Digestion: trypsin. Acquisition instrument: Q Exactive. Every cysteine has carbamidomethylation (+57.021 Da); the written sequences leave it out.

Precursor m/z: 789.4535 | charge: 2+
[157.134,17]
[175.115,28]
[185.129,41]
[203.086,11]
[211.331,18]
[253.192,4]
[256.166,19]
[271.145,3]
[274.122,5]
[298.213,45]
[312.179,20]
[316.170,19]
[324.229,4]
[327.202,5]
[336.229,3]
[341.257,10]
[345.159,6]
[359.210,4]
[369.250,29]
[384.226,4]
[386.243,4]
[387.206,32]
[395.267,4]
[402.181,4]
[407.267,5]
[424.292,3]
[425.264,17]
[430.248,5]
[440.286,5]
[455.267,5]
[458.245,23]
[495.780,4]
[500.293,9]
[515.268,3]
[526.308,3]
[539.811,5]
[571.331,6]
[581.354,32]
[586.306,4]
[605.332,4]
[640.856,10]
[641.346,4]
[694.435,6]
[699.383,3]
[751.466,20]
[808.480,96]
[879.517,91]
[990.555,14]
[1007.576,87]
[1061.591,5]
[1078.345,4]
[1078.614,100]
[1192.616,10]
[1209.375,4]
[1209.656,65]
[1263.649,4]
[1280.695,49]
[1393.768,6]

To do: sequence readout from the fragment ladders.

The 2+ precursor ion, m/z 789.4535, has neutral mass 1576.892 Da.

y series | from C-terminus | start H2O + H+ (19.018):
y2 312.179: +293.161 = perhaps H + R (order unknown)
y3 425.264: +113.085 = L/I
y? 581.354: +156.090 = perhaps R, or G + V (order unknown)
y? 694.435: +113.081 = L/I
y? 751.466: +57.031 = G
y? 808.480: +57.014 = G
y? 879.517: +71.037 = A
y? 1007.576: +128.059 = Q
y? 1078.614: +71.038 = A
y? 1209.656: +131.042 = M
y? 1280.695: +71.039 = A
y? 1393.768: +113.073 = L/I
How far from the last y ion to MH+? 184.13 = perhaps A + L/I (order unknown)

Reading from the N-terminal end, the b series starts at a proton (1.007):
b2 185.129: +184.122 = perhaps A + L/I (order unknown)
b3 298.213: +113.084 = L/I
b4 369.250: +71.037 = A
b5 500.293: +131.043 = M
b6 571.331: +71.038 = A
b7 699.383: +128.052 = Q

Together the steps give <184.122>LAMAQAGGL<156.090>L<293.161>, with each open stretch written as its mass. L = Leu or Ile.

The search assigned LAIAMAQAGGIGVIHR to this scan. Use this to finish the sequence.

184.122 = LA (calculated 184.121)
156.090 = GV (calculated 156.090)
293.161 = HR (calculated 293.160)
Total: 1576.887 Da calculated, 1576.892 Da from the precursor.

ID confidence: very high
Peak identities:
312.18  y2
425.26  y3
581.35  y5
694.44  y6
751.47  y7
808.48  y8
879.52  y9
1007.58  y10
1078.61  y11
539.81  y11^2+
1209.66  y12
605.33  y12^2+
1280.70  y13
640.86  y13^2+
1393.77  y14
185.13  b2
298.21  b3
369.25  b4
500.29  b5
571.33  b6
699.38  b7
990.56  y10-NH3
495.78  y10-NH3^2+
1061.59  y11-NH3
1192.62  y12-NH3
157.13  a2
341.26  a4
203.09  int AM
256.17  int AIA
274.12  int AMA
316.17  int IAM
327.20  int GIGV
387.21  int AIAM
402.18  int AMAQ